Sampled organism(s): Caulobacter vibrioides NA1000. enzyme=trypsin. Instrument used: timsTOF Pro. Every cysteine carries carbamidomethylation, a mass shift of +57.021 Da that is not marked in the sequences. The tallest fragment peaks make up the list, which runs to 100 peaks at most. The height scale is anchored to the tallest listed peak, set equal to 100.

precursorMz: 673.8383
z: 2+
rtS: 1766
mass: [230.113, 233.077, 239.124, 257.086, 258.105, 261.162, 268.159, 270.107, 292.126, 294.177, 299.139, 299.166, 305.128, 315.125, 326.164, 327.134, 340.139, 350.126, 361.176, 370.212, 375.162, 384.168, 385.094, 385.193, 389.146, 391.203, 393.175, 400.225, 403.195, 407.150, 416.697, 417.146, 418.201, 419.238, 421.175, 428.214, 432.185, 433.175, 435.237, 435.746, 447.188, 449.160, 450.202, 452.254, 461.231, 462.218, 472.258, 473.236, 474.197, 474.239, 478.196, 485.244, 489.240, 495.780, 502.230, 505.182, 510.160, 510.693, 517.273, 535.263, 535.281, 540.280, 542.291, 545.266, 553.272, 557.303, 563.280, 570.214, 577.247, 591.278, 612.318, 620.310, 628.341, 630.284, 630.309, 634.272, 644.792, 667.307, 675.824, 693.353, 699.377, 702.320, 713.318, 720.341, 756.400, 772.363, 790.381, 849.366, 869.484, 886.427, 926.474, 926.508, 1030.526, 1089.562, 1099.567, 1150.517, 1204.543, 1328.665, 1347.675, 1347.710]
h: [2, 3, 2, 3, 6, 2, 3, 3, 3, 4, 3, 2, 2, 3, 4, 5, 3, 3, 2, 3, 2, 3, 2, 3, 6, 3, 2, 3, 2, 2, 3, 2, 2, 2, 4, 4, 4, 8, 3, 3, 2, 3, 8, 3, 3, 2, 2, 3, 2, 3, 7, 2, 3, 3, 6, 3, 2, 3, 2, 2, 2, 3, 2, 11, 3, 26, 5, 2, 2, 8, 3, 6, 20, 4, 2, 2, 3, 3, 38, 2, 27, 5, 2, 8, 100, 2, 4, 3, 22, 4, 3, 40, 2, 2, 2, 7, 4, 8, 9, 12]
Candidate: ADAYGLGAAPVADR (high, 99%)
Theoretical neutral mass: 1345.6626 Da | Error: -0.4 ppm | Share of listed intensity explained: 48% | Bonds covered: 8 of 13 | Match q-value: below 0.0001 | Source protein: Alanine racemase (alr, Q9A7Q9) | Taxon: Caulobacter vibrioides | Order not shown by the fragments: A1-A3, P10-V11, A12-R14
Peak assignments: {"230.113": "a(3)", "258.105": "b(3)", "292.126": "int(AYG)", "361.176": "y(3)", "393.175": "a(4)", "421.175": "b(4)", "435.237": "y(9)^2", "478.196": "b(5)", "540.280": "y(5)-NH3", "557.303": "y(5)", "563.280": "a(6)", "591.278": "b(6)", "628.341": "y(6)", "630.284": "b(7)-H2O", "699.377": "y(7)", "756.400": "y(8)", "772.363": "b(9)-H2O", "790.381": "b(9)", "869.484": "y(9)", "926.508": "y(10)", "1089.562": "y(11)"}